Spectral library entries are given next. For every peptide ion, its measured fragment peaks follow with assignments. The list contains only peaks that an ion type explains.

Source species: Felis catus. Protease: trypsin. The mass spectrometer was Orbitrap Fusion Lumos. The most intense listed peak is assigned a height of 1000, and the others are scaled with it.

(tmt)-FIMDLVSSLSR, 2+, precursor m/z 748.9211
104.052; 93 [imm(M)]
120.080; 310 [imm(F)]
158.092; 120 [y1-NH3]
175.118; 399 [y1]
201.122; 89 [SL internal]
230.169; 1000 [cleaved tag]
245.123; 173 [y2-NH3]
349.242; 340 [a1]
358.207; 89 [y3-NH3]
360.157; 84 [IMD internal]
377.237; 655 [b1]
462.327; 126 [a2]
490.321; 382 [b2]
549.297; 126 [y5]
621.363; 180 [b3]
736.388; 910 [b4]
739.913; 232 [precursor-H2O²⁺]
761.449; 809 [y7]
849.471; 629 [b5]
859.442; 104 [y8-NH3]
876.476; 178 [y8]
948.538; 262 [b6]
1007.513; 369 [y9]
1035.575; 128 [b7]
1104.590; 173 [b8-H2O]
1120.598; 556 [y10]
1217.672; 130 [b9-H2O]
How sure: 99%

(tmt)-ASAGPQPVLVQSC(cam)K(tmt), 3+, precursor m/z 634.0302
169.133; 228 [PV-CO internal]
185.164; 31 [VL-CO internal]
197.128; 148 [PV internal]
213.159; 16 [VL internal]
226.118; 84 [PQ internal]
228.133; 25 [VQ internal]
230.169; 152 [cleaved tag]
268.656; 20 [y2²⁺]
283.139; 19 [GPQ internal]
301.207; 23 [b1]
310.212; 115 [PVL internal]
367.196; 62 [y4-H2O²⁺]
376.202; 16 [y4²⁺]
376.275; 190 [y1]
388.238; 46 [b2]
431.282; 19 [a3]
459.275; 102 [b3]
516.297; 455 [b4]
536.305; 181 [y2]
580.335; 17 [y8²⁺]
623.337; 436 [y3]
713.412; 151 [a6]
733.384; 61 [y4-H2O]
734.369; 97 [y4-NH3]
741.407; 1000 [b6]
751.395; 376 [y4]
838.463; 16 [b7]
850.462; 284 [y5]
909.534; 36 [a8]
937.527; 135 [b8]
946.523; 22 [y6-NH3]
963.547; 189 [y6]
1050.610; 77 [b9]
1062.615; 16 [y7]
1149.672; 21 [b10]
1159.669; 58 [y8]
How sure: 99%

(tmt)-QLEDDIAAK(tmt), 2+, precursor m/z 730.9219
230.169; 1000 [cleaved tag]
330.233; 75 [a1]
358.228; 134 [b1]
376.275; 715 [y1]
447.312; 124 [y2]
518.349; 63 [y3]
600.351; 105 [b3]
631.431; 87 [y4]
715.378; 87 [b4]
721.916; 139 [precursor-H2O²⁺]
722.407; 121 [precursor-NH3²⁺]
746.461; 81 [y5]
830.408; 279 [b5]
861.487; 81 [y6]
943.492; 78 [b6]
972.523; 110 [y7-H2O]
1014.521; 72 [b7]
1085.563; 271 [b8]
How sure: 99%

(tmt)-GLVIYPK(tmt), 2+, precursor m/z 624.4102
136.075; 219 [imm(Y)]
230.170; 1000 [cleaved tag]
287.192; 152 [b1]
372.282; 167 [a2]
376.275; 565 [y1]
400.275; 373 [b2]
471.347; 181 [a3]
473.328; 750 [y2]
499.344; 465 [b3]
612.427; 586 [b4]
636.391; 334 [y3]
749.477; 163 [y4]
775.491; 292 [b5]
848.537; 116 [y5]
How sure: 99%

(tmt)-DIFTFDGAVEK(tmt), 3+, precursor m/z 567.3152
120.080; 504 [imm(F)]
173.055; 25 [DG internal]
201.122; 55 [VE-CO internal]
221.128; 44 [FT-CO internal]
229.117; 47 [VE internal]
230.169; 175 [cleaved tag]
244.092; 28 [DGA internal]
244.157; 31 [y2-H2O²⁺]
249.122; 33 [FT internal]
263.102; 136 [FD internal]
320.123; 92 [FDG internal]
345.196; 123 [b1]
364.149; 68 [TFD internal]
376.275; 513 [y1]
430.285; 72 [a2]
458.280; 239 [b2]
487.307; 126 [y2-H2O]
505.317; 1000 [y2]
577.353; 45 [a3]
604.385; 385 [y3]
605.347; 376 [b3]
675.422; 57 [y4]
678.400; 37 [a4]
688.385; 260 [b4-H2O]
706.395; 495 [b4]
732.443; 108 [y5]
825.470; 34 [a5]
847.475; 85 [y6]
853.462; 55 [b5]
968.489; 156 [b6]
1025.510; 297 [b7]
1068.553; 56 [a8]
1078.537; 40 [b8-H2O]
1096.547; 168 [b8]
How sure: 99%